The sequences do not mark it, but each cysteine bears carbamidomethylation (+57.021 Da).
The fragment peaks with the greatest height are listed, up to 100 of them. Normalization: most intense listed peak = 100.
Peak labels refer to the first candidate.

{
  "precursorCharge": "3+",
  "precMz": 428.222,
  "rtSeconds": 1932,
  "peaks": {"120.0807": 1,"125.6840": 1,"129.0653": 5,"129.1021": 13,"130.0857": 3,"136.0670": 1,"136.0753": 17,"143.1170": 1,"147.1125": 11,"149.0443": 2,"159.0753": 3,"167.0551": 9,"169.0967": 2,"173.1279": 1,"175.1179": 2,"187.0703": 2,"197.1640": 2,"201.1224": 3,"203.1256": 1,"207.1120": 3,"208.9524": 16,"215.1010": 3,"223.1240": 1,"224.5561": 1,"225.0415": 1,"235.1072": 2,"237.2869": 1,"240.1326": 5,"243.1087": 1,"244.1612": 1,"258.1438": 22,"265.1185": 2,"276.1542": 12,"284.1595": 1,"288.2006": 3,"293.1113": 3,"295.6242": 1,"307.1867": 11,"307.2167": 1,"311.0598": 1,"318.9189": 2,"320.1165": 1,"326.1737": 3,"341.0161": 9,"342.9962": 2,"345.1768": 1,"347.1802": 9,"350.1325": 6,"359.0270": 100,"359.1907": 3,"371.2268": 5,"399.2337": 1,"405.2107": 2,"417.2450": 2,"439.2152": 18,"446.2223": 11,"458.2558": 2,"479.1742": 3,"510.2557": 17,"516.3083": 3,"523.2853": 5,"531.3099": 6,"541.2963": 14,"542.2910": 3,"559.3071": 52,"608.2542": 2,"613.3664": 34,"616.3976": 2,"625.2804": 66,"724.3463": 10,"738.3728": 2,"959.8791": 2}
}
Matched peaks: 129.1021 = y1-H2O, 130.0857 = y1-NH3, 136.0753 = imm Y, 147.1125 = y1, 159.0753 = internal-DA-CO, 173.1279 = internal-SL-CO, 187.0703 = internal-DA, 201.1224 = internal-SL, 207.1120 = internal-AY-CO, 215.1010 = b4-NH3++, 235.1072 = internal-AY, 240.1326 = b2-H2O, 258.1438 = b2, 265.1185 = internal-YE-CO, 276.1542 = y2, 293.1113 = internal-YE, 350.1325 = internal-DAY, 359.1907 = b3, 439.2152 = y3, 446.2223 = b4, 479.1742 = internal-DAYE, 510.2557 = y4, 531.3099 = a5, 541.2963 = b5-H2O, 559.3071 = b5, 608.2542 = y5-NH3, 625.2804 = y5, 724.3463 = y6
Shortlist:
#1 KETSLVDAYEK (0.99)
Theoretical neutral mass: 1281.6452 Da | Protein: Dihydropyrimidinase-related protein 5 (DPYSL5, Q9BPU6) | Location: 105-115 | Measured neutral mass: 1281.644 Da

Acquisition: Sample origin: Homo sapiens. Fragmented using HCD.